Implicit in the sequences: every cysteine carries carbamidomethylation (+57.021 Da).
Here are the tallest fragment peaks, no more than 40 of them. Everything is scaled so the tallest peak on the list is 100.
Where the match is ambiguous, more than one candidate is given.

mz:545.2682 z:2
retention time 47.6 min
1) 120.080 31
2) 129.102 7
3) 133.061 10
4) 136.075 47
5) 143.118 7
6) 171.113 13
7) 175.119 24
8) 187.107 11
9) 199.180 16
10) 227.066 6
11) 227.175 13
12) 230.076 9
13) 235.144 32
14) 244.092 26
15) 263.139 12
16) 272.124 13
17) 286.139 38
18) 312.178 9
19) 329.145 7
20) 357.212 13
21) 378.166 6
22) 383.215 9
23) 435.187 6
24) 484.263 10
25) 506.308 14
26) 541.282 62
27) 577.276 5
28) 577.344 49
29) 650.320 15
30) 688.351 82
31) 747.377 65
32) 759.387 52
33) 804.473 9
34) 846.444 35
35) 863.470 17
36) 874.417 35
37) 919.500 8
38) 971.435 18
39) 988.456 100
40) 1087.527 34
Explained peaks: y1 175.119 | y4 577.276 | y6 747.377 | y7 846.444 | b2 244.092 | b2-NH3 227.066
Likeliest peptide: DQVGIESWR (prob. 98%)
Calculated monoisotopic mass: 1088.5251 Da; Error: -3.0 ppm; Protein match: Putative fad oxidoreductase (A0A3Q0KKL2); Position in protein: 276-284; Organism: Schistosoma mansoni; Neutral mass: 1088.522 Da; Order not fixed by the main ion series: D1-Q2, G4-I5, E6-W8
Another precursor seems to contribute: LGDVYVNDAFGTAHR, 3+, precursor 545.60. Ions: b2 171.113 | b3 286.139 | y2 312.178 | y3 383.215 | y4 484.263 | y5 541.282 | y6 688.351 | y7 759.387 | y8 874.417 | y9 988.456 | y10 1087.527

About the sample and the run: Sample origin: Schistosoma mansoni. Recorded for this sample: material: esophageal fragment of adult worm; time: adult, 45 days after mouse infection. The peptides result from digestion with trypsin. Which instrument? Q Exactive HF.